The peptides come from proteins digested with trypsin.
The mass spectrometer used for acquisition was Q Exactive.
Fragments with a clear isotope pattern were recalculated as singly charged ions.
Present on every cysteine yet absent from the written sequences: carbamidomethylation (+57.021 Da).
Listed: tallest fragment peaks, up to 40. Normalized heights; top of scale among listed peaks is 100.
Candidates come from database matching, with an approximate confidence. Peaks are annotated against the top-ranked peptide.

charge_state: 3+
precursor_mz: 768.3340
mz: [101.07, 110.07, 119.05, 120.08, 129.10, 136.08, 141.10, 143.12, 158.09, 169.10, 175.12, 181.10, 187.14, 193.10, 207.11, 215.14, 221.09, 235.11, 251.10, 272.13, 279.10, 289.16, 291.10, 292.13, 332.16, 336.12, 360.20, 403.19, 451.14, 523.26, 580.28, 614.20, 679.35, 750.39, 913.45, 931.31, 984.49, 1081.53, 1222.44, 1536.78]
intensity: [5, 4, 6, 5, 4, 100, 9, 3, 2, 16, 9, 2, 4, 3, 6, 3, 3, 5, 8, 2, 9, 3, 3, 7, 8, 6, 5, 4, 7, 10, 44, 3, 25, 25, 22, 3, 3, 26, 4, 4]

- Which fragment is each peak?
  immonium Q 101.07, immonium Y 136.08, int(PA-CO) 141.10, y1-NH3 158.09, int(PA) 169.10, y1 175.12, int(GY-CO) 193.10, int(AY-CO) 207.11, int(GY) 221.09, int(AY) 235.11, int(YD-CO) 251.10, y2-NH3 272.13, int(YD) 279.10, y2 289.16, int(YQ) 292.13, int(PAY) 332.16, b3 336.12, y3 360.20, int(PAYA) 403.19, b4 451.14, y4 523.26, y5 580.28, b5 614.20, y6 679.35, y7 750.39, y8 913.45, b8 931.31, y9 984.49, y10 1081.53, b10 1222.44

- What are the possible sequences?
  DGYDYTTDYQPAYAVGYANR
P(correct): 0.99

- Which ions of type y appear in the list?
  y1, y2, y3, y4, y5, y6, y7, y8, y9 and y10.

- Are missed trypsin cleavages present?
  There are none.

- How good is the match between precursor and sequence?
  Theoretical m/z 768.3344; mass error -0.6 ppm.

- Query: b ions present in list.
  b3, b4, b5, b8 and b10.